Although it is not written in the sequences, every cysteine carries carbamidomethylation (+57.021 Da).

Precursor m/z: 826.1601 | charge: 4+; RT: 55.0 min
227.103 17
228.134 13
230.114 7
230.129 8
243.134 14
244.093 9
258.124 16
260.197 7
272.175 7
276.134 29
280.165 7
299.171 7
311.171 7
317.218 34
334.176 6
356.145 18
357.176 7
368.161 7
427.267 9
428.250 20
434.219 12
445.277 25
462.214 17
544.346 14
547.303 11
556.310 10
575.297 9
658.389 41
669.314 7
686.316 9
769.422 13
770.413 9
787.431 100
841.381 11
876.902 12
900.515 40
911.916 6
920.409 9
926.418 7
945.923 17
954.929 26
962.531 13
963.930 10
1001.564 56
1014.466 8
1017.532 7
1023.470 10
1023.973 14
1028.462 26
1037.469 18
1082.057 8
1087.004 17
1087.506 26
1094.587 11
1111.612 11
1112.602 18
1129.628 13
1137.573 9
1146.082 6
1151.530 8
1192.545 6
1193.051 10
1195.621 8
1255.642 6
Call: GFAWLDTGTHESLHEASSFVQTIENVQGLK, confident
Formula: C147H221N39O48
Calculated monoisotopic mass: 3300.6051 Da
Error: +1.9 ppm
Protein: Glucose-1-phosphate thymidylyltransferase (rmlA, B6EHC7)
Organism: Aliivibrio salmonicida
Ion assignments: 787.431 y7 | 1001.564 y9 | 658.389 y6 | 900.515 y8 | 317.218 y3 | 276.134 b3 | 1087.506 b20++ 13C | 954.929 b18-H2O++ | 1028.462 b19-H2O++ | 445.277 y4 | 428.250 y4-NH3 | 1037.469 b19++ | 1112.602 y10-NH3 | 1087.004 b20++ | 462.214 b4 | 258.124 b3-H2O | 544.346 y5 | 243.134 int. IE | 1129.628 y10 | 769.422 y7-H2O | 228.134 int. VQ | 876.902 b16++ | 434.219 a4 | 841.381 b15++ | 547.303 a5 | 1111.612 y10-H2O | 963.930 b18++ | 556.310 y10-H2O++ | 1193.051 b22-NH3++ | 244.093 int. EN | 575.297 b5 | 427.267 y4-H2O | 357.176 int. IEN | 230.114 int. QT | 299.171 int. QGL | 260.197 y2 | 334.176 int. SFV | 1192.545 b22-H2O++

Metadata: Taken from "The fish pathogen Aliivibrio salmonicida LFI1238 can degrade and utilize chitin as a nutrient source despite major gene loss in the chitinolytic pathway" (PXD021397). The sample was prepared from Aliivibrio salmonicida LFI1238. The sample: strain: LFI1238; medium: minimal medium with 1% beta-chitin as sole carbon source; time: mid-exponential phase. For digestion, trypsin was used. MS instrument: Q Exactive | fragmentation: HCD.